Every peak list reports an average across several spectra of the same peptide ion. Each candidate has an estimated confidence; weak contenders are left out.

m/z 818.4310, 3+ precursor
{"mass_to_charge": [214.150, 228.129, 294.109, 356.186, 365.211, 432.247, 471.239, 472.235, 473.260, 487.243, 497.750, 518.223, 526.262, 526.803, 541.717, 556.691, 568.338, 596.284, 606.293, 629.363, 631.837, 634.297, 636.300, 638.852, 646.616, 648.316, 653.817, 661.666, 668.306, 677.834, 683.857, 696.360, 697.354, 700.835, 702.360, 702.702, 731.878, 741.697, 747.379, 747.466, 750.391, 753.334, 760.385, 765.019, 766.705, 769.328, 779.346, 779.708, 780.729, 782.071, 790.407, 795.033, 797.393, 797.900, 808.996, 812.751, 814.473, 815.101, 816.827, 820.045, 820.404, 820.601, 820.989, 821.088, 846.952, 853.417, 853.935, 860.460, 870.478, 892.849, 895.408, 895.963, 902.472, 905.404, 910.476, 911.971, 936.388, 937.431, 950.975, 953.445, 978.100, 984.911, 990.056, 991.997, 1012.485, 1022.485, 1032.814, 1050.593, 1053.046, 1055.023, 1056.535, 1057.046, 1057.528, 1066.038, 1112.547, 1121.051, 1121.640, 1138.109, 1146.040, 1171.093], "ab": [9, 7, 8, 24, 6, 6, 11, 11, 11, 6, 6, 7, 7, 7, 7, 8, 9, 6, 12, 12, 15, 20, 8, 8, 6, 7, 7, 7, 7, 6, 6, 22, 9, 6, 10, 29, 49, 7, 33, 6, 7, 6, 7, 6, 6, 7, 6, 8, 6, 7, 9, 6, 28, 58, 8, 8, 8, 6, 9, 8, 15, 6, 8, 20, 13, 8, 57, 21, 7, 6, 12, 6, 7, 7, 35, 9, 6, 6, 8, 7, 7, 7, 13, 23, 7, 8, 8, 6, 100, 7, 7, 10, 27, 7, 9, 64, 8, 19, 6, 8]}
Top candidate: IVEEYILMAEPDHVFVKPLPN
Probability: 0.99
Molecular formula: C115H177N25O32S
Calculated mass: 2452.2712 Da
Order not shown by the fragments: P11-D12, H13-V14, F15-V16, K17-N21
Annotation: 471.239 b4, 568.338 y5, 631.837 y11 2+, 634.297 b5, 696.360 y12 2+, 731.878 y13 2+, 747.379 b6, 780.729 y20 3+, 797.393 y14 2+, 812.751 p-NH3 3+, 814.473 y7, 820.404 b14 2+, 853.935 y15 2+, 860.460 b7, 910.476 y16 2+, 991.997 y17 2+, 1050.593 y9, 1056.535 y18 2+, 1057.046 y18 2+ M+1, 1121.051 y19 2+

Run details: organism=Zea mays. Fragmented using CID.